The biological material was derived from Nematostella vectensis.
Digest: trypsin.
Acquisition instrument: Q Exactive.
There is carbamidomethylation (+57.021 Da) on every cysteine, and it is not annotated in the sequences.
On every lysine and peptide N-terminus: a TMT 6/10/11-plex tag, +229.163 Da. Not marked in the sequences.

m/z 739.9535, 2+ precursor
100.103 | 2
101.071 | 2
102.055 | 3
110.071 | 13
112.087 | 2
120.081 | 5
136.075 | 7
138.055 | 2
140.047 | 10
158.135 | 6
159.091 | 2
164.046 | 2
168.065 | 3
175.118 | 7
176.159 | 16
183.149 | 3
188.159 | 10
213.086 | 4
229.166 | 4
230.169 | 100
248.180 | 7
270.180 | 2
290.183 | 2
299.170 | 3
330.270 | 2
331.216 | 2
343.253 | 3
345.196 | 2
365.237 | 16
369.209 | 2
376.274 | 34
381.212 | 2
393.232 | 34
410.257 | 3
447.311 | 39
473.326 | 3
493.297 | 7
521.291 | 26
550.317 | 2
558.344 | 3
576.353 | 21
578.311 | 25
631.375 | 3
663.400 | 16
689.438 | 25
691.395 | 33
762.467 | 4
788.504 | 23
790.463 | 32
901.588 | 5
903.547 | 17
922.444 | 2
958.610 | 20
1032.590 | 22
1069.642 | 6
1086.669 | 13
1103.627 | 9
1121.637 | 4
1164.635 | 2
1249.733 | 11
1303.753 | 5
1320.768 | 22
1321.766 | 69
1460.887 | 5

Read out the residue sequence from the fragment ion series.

Charge 2+ and m/z 739.9535 put the neutral mass of the precursor at 1477.892 Da.

Starting from water plus a proton (19.018), the y series reads from the C-terminus:
y1 376.274: +357.256 = K(+229.16)
y2 447.311: +71.037 = A
y3 576.353: +129.042 = E
y4 689.438: +113.085 = L/I
y5 788.504: +99.066 = V
y6 901.588: +113.084 = L/I
y7 958.610: +57.022 = G
y8 1086.669: +128.059 = Q
The gap from the last y ion to the whole peptide (MH+) is 392.23, which corresponds to Y with the terminal +229.16

b ladder as read from the N-terminus, with a proton (1.007) as the base:
b1 393.232: +392.225 = Y with the terminal +229.16
b2 521.291: +128.059 = Q
b3 578.311: +57.020 = G
b4 691.395: +113.084 = L/I
b5 790.463: +99.068 = V
b6 903.547: +113.084 = L/I
b7 1032.590: +129.043 = E
b8 1103.627: +71.037 = A
The gap from the last b ion to the whole peptide (MH+, less water) is 357.26, which corresponds to K(+229.16)

Answer: the peptide is YQGIVLEAK, with calculated mass 1477.891 Da. The ladders do not distinguish L from I.

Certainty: 0.99
Fragment annotation:
| m/z | ion |
|---|---|
| 101.071 | Q immonium |
| 102.055 | E immonium |
| 136.075 | Y immonium |
| 230.169 | whole tag |
| 270.180 | internal-GIV |
| 299.170 | internal-QGI |
| 365.237 | a1 |
| 376.274 | y1 |
| 393.232 | b1 |
| 447.311 | y2 |
| 493.297 | a2 |
| 521.291 | b2 |
| 550.317 | a3 |
| 558.344 | y3-H2O |
| 576.353 | y3 |
| 578.311 | b3 |
| 663.400 | a4 |
| 689.438 | y4 |
| 691.395 | b4 |
| 762.467 | a5 |
| 788.504 | y5 |
| 790.463 | b5 |
| 901.588 | y6 |
| 903.547 | b6 |
| 958.610 | y7 |
| 1032.590 | b7 |
| 1069.642 | y8-NH3 |
| 1086.669 | y8 |
| 1103.627 | b8 |